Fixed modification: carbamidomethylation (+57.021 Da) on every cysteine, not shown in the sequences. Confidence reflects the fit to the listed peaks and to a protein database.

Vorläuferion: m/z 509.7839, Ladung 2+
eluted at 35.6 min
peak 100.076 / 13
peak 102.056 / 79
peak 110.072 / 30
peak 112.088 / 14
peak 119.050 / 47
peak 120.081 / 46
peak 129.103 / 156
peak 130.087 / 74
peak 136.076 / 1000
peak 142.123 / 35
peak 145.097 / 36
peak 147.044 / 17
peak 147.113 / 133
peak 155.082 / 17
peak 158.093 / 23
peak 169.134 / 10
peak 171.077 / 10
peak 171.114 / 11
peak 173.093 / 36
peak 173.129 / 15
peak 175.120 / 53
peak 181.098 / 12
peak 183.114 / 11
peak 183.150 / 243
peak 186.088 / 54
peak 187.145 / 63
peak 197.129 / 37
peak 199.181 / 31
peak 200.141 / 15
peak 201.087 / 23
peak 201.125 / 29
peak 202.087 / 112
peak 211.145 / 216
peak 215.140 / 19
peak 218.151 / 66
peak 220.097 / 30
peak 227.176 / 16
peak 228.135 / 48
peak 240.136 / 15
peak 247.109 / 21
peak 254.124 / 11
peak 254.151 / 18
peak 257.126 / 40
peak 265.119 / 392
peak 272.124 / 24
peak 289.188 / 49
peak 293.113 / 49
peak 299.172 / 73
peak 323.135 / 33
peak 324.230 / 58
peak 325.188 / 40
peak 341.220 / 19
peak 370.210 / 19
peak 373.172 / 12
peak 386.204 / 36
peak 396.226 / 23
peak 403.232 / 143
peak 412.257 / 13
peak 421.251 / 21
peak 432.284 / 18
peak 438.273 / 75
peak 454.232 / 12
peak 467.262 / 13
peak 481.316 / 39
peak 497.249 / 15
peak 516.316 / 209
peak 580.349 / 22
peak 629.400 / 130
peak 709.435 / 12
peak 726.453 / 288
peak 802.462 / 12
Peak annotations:
y1 +K: 147.11
y2 +A: 218.15
y3 +A: 289.19
y4 +N: 403.23
y5 +I: 516.32
y6 +L: 629.40
y7 +P: 726.45
b2 +YE: 293.11
y1-H2O: 129.10
y1-NH3: 130.09
y2-H2O: 200.14
y2-NH3: 201.13
y4-NH3: 386.20
a2: 265.12
NA-CO internal: 158.09
PL-CO internal: 183.15
NA internal: 186.09
LI-CO internal: 199.18
PL internal: 211.15
LI internal: 227.18
IN internal: 228.14
NAA internal: 257.13
INA internal: 299.17
PLI internal: 324.23
LIN internal: 341.22
INAA internal: 370.21
LINA internal: 412.26
PLIN internal: 438.27
PLINAA internal: 580.35
imm(E): 102.06
imm(Y): 136.08
Rank 1: YEPLINAAK (99%)
Theoretical neutral mass: 1017.5495 Da | Precursor mass error: +3.7 ppm | Intensity explained: 79% | Backbone bonds with an ion: 7 of 8 | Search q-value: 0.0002 | From protein: Protein translocase subunit SecD (secD, A0AA87NUB8) | Protein positions: 77-85 | Neutral mass: 1017.553 Da

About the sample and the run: Experimental condition: material: cell pellet. Digestion: trypsin. Instrument | Q Exactive.